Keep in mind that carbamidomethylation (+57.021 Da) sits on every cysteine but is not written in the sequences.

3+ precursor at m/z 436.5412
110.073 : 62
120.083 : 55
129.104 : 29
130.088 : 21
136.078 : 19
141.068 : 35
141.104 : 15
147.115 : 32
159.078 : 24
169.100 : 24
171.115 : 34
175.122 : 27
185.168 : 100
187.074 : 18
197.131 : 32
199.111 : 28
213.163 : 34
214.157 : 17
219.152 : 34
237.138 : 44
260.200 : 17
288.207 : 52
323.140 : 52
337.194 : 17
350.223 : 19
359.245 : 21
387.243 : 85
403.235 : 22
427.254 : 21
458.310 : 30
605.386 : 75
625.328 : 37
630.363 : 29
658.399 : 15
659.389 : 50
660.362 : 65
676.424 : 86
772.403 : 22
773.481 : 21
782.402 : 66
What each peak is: {"110.073": "imm. H", "120.083": "imm. F", "130.088": "y1-NH3", "136.078": "imm. Y", "147.115": "y1", "159.078": "a2", "187.074": "b2", "782.402": "y6"}
Peptide call: ADAMHPPFYMK, probable
Mods: none | Error: +13.7 ppm | Intensity explained: 20% | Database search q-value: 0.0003 | Precursor neutral mass: 1306.602 Da

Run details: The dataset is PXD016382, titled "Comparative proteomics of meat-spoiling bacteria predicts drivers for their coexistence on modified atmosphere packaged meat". Sample conditions: material: bacterial cells; medium: meat simulation medium; time: exponential growth phase. Proteins were cut into peptides with trypsin. Which instrument and fragmentation? Q Exactive HF-X and HCD.